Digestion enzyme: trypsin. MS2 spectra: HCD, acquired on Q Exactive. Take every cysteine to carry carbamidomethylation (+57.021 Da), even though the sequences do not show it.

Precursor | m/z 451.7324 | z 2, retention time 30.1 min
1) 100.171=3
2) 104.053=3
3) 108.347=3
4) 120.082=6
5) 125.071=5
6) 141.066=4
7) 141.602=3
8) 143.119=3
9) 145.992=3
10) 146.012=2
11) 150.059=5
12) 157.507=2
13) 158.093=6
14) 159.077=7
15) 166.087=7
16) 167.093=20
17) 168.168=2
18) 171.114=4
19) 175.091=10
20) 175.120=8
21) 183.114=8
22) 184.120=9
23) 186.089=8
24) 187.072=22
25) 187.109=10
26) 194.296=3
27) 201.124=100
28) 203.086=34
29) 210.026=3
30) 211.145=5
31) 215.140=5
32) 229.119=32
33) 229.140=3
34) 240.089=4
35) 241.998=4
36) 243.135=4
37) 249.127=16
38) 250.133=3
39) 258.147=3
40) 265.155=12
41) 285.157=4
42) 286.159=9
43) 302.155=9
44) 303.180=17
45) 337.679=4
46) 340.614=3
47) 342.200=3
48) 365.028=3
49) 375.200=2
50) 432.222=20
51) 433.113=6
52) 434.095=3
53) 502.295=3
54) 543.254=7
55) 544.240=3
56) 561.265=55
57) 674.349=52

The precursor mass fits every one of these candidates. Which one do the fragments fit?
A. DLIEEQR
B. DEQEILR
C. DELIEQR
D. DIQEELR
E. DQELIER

Answer: A (DLIEEQR).

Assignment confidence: confident, 98%
Fragment ions: 158.09 y1-NH3+ | 175.12 y1+ | 201.12 a2+ | 215.14 int IE-CO | 229.12 b2+ | 243.14 int IE | 303.18 y2+ | 337.68 y5++ | 342.20 b3+ | 432.22 y3+ | 543.25 y4-H2O+ | 544.24 y4-NH3+ | 561.27 y4+ | 674.35 y5+